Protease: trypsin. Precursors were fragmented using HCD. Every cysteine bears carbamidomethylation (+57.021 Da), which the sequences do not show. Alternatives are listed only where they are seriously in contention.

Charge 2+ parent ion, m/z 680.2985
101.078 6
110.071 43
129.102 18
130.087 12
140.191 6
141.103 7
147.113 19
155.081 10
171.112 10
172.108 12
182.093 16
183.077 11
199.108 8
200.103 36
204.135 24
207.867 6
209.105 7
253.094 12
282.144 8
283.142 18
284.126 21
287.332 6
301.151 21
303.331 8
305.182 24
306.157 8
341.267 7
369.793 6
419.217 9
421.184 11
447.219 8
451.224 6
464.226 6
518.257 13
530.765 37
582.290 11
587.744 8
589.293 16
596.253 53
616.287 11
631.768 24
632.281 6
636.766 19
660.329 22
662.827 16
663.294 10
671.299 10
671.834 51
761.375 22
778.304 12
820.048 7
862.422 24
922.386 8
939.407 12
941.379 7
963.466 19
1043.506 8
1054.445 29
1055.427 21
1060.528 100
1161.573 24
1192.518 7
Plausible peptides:
* PAHDQNDYNTGK, secure, 99%
Molecular formula: C56H82N18O22 | Calculated mass: 1358.5851 Da | Mass error: -2.0 ppm | Matched intensity: 36% | Peptide ends: one end was not made by the enzyme | Order not fixed by the main ion series: Q5-N6
Fragment ions: {"147.113": "y_1+", "204.135": "y_2+", "305.182": "y_3+", "582.290": "y_5+", "939.407": "y_8+", "1054.445": "y_9+", "596.253": "y_10++", "631.768": "y_11++", "306.157": "b_3+", "421.184": "b_4+", "663.294": "b_6+", "778.304": "b_7+", "941.379": "b_8+", "1055.427": "b_9+", "129.102": "y_1-H2O+", "130.087": "y_1-NH3+", "922.386": "y_8-NH3+", "587.744": "y_10-NH3++", "141.103": "a_2+", "671.299": "prec-H2O++", "110.071": "H immonium"}